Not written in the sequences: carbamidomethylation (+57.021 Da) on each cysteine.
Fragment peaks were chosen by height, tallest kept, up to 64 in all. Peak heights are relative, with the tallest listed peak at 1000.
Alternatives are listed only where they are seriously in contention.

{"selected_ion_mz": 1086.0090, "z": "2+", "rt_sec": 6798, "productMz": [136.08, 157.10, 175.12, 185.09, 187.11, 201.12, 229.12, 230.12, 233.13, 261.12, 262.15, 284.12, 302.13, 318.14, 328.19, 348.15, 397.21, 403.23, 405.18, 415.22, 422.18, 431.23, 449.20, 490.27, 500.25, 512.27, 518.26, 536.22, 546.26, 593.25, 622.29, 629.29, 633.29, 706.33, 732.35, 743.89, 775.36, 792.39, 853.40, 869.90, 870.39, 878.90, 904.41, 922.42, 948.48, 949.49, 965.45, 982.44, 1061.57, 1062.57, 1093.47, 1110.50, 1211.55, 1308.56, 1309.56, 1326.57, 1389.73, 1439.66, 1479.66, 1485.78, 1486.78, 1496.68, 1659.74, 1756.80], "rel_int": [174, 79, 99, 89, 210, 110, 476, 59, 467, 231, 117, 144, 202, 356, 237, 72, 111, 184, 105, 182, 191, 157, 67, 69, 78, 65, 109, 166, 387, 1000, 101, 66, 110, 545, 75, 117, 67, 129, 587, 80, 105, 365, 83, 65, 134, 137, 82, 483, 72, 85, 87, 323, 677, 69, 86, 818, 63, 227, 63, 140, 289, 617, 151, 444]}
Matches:
1. IDVSPYGLDTQEFLGNCSR [0.99]
Monoisotopic mass: 2170.0001 Da
Matched intensity: 84%
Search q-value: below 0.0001
Precursor neutral mass: 2170.003 Da
Order not shown by the fragments: I1-D2
Assignments:
136.08 imm(Y)
157.10 SP-CO internal
175.12 y1
185.09 SP internal
187.11 VS internal
201.12 a2
229.12 b2
233.13 PY-CO internal
261.12 PY internal
262.15 y2
284.12 DVS-H2O internal
302.13 DVS internal
318.14 PYG internal
328.19 b3
348.15 SPY internal
397.21 b4-H2O
405.18 QEF internal
415.22 b4
422.18 y3
431.23 PYGL internal
512.27 b5
518.26 QEFL internal
536.22 y4
546.26 PYGLD internal
593.25 y5
706.33 y6
732.35 b7
853.40 y7
869.90 y15-H2O(2+)
870.39 y15-NH3(2+)
878.90 y15(2+)
922.42 y16(2+)
982.44 y8
1093.47 y9-NH3
1110.50 y9
1211.55 y10
1308.56 y11-H2O
1309.56 y11-NH3
1326.57 y11
1439.66 y12
1479.66 y13-NH3
1496.68 y13
1659.74 y14
1756.80 y15

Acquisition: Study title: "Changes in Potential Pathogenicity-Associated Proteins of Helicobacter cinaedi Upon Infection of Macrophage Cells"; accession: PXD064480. Sample origin: Helicobacter cinaedi CCUG 18818 = ATCC BAA-847. Sample conditions: strain: ATCC BAA-847. Proteins were digested with trypsin. What were the spectra measured on? Q Exactive HF.